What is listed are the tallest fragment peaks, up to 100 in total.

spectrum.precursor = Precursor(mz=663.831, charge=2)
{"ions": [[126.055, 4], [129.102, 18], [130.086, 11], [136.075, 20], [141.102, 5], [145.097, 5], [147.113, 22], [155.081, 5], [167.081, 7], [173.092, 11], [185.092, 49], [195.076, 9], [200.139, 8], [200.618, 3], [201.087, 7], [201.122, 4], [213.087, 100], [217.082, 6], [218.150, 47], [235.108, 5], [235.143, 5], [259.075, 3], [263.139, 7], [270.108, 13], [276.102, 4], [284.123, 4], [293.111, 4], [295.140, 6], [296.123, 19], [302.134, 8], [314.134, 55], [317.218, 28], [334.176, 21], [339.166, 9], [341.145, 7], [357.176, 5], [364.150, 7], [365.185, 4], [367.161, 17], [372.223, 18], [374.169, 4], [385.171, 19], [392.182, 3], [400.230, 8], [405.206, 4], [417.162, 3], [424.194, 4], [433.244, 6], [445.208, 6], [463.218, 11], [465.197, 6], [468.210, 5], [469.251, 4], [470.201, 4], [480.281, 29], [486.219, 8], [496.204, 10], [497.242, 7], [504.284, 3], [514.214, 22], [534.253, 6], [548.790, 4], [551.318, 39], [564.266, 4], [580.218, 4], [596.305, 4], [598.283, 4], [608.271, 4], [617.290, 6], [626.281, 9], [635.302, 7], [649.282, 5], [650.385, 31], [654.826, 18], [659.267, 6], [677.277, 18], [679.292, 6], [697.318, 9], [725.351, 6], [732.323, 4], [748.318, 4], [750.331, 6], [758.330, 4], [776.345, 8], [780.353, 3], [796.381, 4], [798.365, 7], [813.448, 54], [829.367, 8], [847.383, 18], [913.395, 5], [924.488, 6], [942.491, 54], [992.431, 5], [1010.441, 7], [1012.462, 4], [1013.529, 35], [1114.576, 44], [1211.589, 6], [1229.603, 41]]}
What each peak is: {"y1 +K": 147.113, "y2 +A": 218.150, "y3 +V": 317.218, "y4 +Y": 480.281, "y5 +A": 551.318, "y6 +V": 650.385, "y7 +Y": 813.448, "y8 +E": 942.491, "y9 +A": 1013.529, "y10 +T": 1114.576, "y11 +D": 1229.603, "b2 +PD": 213.087, "b3 +T": 314.134, "b4 +A": 385.171, "b5 +E": 514.214, "b6 +Y": 677.277, "b7 +V": 776.345, "b8 +A": 847.383, "b9 +Y": 1010.441, "y1-H2O": 129.102, "y1-NH3": 130.086, "y2-H2O": 200.139, "y2-NH3": 201.122, "y8-H2O": 924.488, "y10-H2O++": 548.790, "y11-H2O": 1211.589, "b2-H2O": 195.076, "b3-H2O": 296.123, "b4-H2O": 367.161, "b5-H2O": 496.204, "b6-H2O": 659.267, "b7-H2O": 758.330, "b8-H2O": 829.367, "b9-H2O": 992.431, "a2": 185.092, "a4": 357.176, "a5": 486.219, "a6": 649.282, "precursor-H2O++": 654.826, "internal TA-CO": 145.097, "internal TA-H2O": 155.081, "internal TA": 173.092, "internal AE": 201.087, "internal DT": 217.082, "internal AY": 235.108, "internal YV-CO": 235.143, "internal YV": 263.139, "internal TAE-H2O": 284.123, "internal EY": 293.111, "internal TAE": 302.134, "internal YVA": 334.176, "internal AEY": 364.150, "internal EYV-H2O": 374.169, "internal EYV": 392.182, "internal DTAE": 417.162, "internal VAYV": 433.244, "internal AEYV": 463.218, "internal TAEY": 465.197, "internal YVAY": 497.242, "Y immonium": 136.075}
Interpretation: PDTAEYVAYVAK
Conf.: high
Modifications: none
Monoisotopic mass: 1325.6503 Da
Explained intensity: 82%
Protein match: SHC-transforming protein 1 (SHC1, P29353)
Order not fixed by the main ion series: none

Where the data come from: Sample from Homo sapiens. Fragmentation used: HCD.